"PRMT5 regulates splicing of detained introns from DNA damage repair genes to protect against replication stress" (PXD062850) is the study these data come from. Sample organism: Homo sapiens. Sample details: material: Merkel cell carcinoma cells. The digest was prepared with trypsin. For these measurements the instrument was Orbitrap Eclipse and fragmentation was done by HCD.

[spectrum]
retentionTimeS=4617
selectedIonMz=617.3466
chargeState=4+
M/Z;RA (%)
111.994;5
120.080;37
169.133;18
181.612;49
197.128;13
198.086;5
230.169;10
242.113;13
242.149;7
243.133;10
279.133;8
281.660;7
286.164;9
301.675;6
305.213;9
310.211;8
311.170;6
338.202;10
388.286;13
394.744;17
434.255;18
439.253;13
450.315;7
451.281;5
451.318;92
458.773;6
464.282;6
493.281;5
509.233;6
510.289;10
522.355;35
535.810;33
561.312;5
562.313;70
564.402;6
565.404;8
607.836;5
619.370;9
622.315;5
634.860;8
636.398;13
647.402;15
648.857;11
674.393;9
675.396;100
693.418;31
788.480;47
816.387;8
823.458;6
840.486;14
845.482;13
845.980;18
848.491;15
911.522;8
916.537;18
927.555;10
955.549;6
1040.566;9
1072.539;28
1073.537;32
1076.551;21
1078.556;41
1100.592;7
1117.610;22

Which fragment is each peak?
451.318,y1 +K[TMTpro]
522.355,y2 +A
636.398,y3 +N
693.418,y4 +G
840.486,y5 +F
911.522,y6 +A
1040.566,y7 +E
434.255,b1 +[TMTpro]-E
562.313,b2 +Q
675.396,b3 +L
788.480,b4 +L
916.537,b5 +Q
1117.610,b7 +SN
619.370,y3-NH3
823.458,y5-NH3
1100.592,b7-NH3
647.402,a3
169.133,int PV-CO
197.128,int PV
242.149,int QL
243.133,int LE
310.211,int PVL
311.170,int NPV
439.253,int PVLE
510.289,int PVLEA
120.080,Imm-F
305.213,intact tag

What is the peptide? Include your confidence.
{"[TMTpro]-EQLLQSNPVLEAFGNAK[TMTpro]": "90%"}